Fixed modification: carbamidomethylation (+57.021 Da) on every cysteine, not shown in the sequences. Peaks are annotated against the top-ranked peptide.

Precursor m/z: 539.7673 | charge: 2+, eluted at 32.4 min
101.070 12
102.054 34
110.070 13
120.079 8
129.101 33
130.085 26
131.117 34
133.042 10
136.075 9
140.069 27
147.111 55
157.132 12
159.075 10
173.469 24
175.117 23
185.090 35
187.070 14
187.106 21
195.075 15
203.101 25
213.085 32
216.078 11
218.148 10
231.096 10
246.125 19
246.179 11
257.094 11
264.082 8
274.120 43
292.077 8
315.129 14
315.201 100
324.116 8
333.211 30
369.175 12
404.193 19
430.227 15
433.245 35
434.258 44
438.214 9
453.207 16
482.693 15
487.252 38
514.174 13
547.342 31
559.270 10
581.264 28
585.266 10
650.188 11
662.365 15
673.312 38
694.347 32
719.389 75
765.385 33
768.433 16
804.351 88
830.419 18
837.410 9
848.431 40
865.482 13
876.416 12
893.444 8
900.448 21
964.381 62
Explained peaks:
147.111 y1
246.179 y2
333.211 y3
434.258 y4
547.342 y5
662.365 y6
719.389 y7
848.431 y8
231.096 b2
129.101 y1-18
130.085 y1-17
315.201 y3-18
830.419 y8-18
213.085 b2-18
514.174 b5-18
102.054 a1
203.101 a2
Likeliest peptide: ETEGDITSVK (confidence 0.99)
Calculated monoisotopic mass: 1077.5190 Da
Explained intensity: 38%
Backbone bonds with an ion: 8 of 9
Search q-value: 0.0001
Observed mass: 1077.520 Da
Likely interfering peptide: ADQALQYDR [z=2] - y1 175.117, b2 187.070, b3 315.129, y3 453.207, y4 581.264, y5 694.347, y6 765.385, y7 893.444

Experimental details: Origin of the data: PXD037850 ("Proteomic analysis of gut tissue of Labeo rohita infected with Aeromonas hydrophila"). Origin (species): Labeo rohita. Recorded for this sample: material: intestine tissue; treatment: vehicle (PBS injection); time: 48 hours post infection. Digestion enzyme: trypsin. Peptides were fragmented with HCD and the spectra were recorded on Orbitrap Fusion.